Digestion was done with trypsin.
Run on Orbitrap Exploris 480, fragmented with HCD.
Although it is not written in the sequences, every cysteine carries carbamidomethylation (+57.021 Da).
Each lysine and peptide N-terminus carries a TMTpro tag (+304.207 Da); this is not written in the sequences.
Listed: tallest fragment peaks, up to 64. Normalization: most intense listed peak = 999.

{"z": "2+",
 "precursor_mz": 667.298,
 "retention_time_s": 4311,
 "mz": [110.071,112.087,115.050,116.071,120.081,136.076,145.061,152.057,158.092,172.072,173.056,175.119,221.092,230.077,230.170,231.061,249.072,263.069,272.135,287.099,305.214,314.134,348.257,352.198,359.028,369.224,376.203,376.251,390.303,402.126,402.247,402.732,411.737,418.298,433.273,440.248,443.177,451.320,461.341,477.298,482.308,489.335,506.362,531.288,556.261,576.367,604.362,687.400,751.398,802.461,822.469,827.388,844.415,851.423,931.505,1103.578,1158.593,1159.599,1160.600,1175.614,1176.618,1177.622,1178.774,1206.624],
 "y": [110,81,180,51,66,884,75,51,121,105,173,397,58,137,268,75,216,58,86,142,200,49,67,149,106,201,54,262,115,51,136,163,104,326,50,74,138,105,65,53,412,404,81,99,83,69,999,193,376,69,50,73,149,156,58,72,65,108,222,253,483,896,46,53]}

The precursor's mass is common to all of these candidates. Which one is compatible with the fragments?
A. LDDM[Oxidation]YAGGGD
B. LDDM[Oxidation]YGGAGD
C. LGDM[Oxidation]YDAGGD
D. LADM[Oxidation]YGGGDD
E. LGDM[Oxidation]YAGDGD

D, sequence LADM[Oxidation]YGGGDD.

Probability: 99%
Peak annotations: 136.076 -> immonium Y, 172.072 -> internal GGG, 230.077 -> internal GGD, 231.061 -> y2-H2O, 249.072 -> y2, 287.099 -> internal GGGD, 305.214 -> whole tag, 390.303 -> a1, 402.126 -> y5-H2O, 418.298 -> b1, 461.341 -> a2, 489.335 -> b2, 576.367 -> a3, 604.362 -> b3, 687.400 -> b4-CH4SO, 751.398 -> b4
Looks chimeric with: ALPSEELNR, 2+, precursor 666.88. Ions: 175.119 -> y1, 402.247 -> y3, 531.288 -> y4, 802.461 -> b5, 844.415 -> y7, 931.505 -> b6